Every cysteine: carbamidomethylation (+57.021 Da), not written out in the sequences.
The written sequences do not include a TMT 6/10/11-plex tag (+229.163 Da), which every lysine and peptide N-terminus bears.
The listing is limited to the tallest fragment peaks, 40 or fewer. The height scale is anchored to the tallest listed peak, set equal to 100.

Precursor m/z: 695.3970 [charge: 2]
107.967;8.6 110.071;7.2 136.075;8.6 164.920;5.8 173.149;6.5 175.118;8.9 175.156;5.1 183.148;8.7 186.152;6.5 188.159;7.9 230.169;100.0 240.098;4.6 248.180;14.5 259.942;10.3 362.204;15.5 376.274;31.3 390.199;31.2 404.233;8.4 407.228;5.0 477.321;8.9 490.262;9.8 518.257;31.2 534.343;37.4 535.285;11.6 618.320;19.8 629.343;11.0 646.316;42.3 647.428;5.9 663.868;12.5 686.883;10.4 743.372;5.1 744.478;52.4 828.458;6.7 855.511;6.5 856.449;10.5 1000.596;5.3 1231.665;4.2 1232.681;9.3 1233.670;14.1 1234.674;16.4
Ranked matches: {"CQQPIGTK": "99%"}
Modifications: only the fixed ones | Formula: C54[13C]8H106N14[15N]2O17S | Theoretical neutral mass: 1388.7852 Da | Bond coverage: 7 of 7 | Protein match: Four and a half LIM domains protein 2 (Fhl2, O70433) | Protein's organism: Mus musculus | Precursor neutral mass: 1388.779 Da
Marked peaks:
m/z 230.169: cleaved tag
m/z 362.204: a1
m/z 376.274: y1
m/z 390.199: b1
m/z 477.321: y2
m/z 490.262: a2
m/z 518.257: b2
m/z 534.343: y3
m/z 618.320: a3
m/z 646.316: b3
m/z 647.428: y4
m/z 686.883: parent-NH3++
m/z 743.372: b4
m/z 744.478: y5
m/z 828.458: a5
m/z 855.511: y6-NH3
m/z 856.449: b5
m/z 1000.596: y7

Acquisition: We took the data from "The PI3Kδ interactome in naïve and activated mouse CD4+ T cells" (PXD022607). Sample from Mus musculus. The sample: material: CD4+ T cell blasts; extract: streptavidin affinity purification; mixed: p110δ-AviTag vs control pull-down, unstimulated vs TCR-stimulated. Peptides were generated by digestion with trypsin. Instrument used: Q Exactive Plus. Fragmentation used: HCD.